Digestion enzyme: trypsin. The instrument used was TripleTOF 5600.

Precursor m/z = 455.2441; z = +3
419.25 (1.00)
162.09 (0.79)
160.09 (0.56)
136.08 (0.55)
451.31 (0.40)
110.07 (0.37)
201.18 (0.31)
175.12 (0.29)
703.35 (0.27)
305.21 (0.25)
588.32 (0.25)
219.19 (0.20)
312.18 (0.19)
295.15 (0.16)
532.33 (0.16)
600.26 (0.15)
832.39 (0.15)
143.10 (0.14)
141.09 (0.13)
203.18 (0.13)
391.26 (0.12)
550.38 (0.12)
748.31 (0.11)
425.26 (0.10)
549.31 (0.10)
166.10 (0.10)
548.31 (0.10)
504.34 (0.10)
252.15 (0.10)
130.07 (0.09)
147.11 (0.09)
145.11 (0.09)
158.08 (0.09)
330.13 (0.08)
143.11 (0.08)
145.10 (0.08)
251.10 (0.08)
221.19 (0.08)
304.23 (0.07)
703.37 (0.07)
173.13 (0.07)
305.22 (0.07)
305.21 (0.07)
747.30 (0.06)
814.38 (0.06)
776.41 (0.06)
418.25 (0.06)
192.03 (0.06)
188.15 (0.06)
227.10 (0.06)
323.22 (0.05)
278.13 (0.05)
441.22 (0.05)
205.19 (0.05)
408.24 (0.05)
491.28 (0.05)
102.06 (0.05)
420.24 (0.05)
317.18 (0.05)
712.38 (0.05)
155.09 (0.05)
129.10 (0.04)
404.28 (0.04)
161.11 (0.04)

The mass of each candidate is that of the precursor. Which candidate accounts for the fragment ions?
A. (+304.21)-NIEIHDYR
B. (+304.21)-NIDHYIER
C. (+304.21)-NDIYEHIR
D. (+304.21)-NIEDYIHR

Which one? D, (+304.21)-NIEDYIHR. Matched b and y fragment ions: 5 for A, 4 for B, 3 for C and 9 for D.

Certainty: secure
Matched peaks: {"y1 +R": 175.12, "y2 +H": 312.18, "y3 +I": 425.26, "y4 +Y": 588.32, "y5 +D": 703.35, "y6 +E": 832.39, "b1 +(+304.21)-N": 419.25, "b2 +I": 532.33, "b4 +ED": 776.41, "y2-NH3": 295.15, "y3-NH3": 408.24, "y6-H2O": 814.38, "a1": 391.26, "a2": 504.34, "H immonium": 110.07, "Y immonium": 136.08, "whole tag": 305.21}